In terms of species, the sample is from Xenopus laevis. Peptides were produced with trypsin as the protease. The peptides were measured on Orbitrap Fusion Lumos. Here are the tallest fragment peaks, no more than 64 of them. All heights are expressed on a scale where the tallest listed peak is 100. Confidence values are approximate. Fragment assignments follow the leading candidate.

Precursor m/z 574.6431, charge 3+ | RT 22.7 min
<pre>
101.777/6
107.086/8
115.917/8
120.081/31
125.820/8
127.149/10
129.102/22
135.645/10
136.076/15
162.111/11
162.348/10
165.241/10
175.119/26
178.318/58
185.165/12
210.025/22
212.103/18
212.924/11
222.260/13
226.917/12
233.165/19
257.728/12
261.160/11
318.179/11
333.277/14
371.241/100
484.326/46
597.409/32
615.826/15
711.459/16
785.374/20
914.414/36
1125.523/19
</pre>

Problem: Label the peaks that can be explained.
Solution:
mz,ion
175.119,y1
371.241,y3
484.326,y4
597.409,y5
711.459,y6
261.160,b2
785.374,b6
914.414,b7
1125.523,b9
233.165,a2
212.103,int. PN
120.081,Imm-F

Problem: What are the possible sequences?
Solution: FINHLC(+57.02)EPNLLPVR
Probability correct: 0.85
Other contenders: FINHLC(+57.02)EPNLIPVR (prob. 0.15)

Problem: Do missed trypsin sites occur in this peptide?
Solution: No.

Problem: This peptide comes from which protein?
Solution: Histone-lysine N-methyltransferase EHMT1 isoform X1 (ehmt1.L, A0A8J0TFV3), residues 1231 to 1244 (shared; other genes: 4).

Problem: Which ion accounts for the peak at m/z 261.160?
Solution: It is b2 at m/z 261.160: the first 2 residues (FI), charge 1+.